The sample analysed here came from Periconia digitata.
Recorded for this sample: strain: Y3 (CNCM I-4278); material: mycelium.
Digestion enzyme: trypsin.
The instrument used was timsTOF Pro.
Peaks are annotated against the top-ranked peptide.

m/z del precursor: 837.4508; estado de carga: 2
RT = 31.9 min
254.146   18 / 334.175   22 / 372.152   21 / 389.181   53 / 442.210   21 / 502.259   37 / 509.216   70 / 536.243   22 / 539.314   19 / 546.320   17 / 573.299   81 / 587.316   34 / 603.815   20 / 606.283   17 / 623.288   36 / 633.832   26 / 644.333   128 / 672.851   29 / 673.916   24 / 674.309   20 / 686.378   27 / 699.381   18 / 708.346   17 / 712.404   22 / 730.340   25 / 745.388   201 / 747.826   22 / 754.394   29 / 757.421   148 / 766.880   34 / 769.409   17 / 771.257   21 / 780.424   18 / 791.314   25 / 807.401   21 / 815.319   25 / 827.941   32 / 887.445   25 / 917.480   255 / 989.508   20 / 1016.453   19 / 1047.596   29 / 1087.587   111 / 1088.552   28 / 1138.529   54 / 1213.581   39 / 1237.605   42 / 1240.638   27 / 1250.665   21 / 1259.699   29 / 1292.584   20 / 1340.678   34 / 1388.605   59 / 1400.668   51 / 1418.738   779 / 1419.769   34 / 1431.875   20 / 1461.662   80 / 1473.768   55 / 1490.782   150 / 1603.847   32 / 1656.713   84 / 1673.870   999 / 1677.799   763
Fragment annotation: 1418.738: y13, 917.480: y8, 745.388: y14 2+, 757.421: b8, 644.333: b7, 1087.587: y10, 509.216: y4, 389.181: internal-PAYG, 587.316: b6, 334.175: internal-YGI, 372.152: y3, 1250.665: y11
Top candidate: AIAPAYGIPVVLHTDH
Confidence in the match: confident
Chemical formula: C78H120N20O21; Monoisotopic mass: 1672.8937 Da; Precursor mass error: -4.0 ppm; Backbone bonds with an ion: 8 of 15; Source protein: Fructose-bisphosphate aldolase (PDIGIT_LOCUS13135, A0A9W4UQG6); Location: 96-111; Organism: Periconia digitata; Specificity: one end was not made by the enzyme; Order taken from the database: A1-I2, P4-A5, P9-L12, T14-H16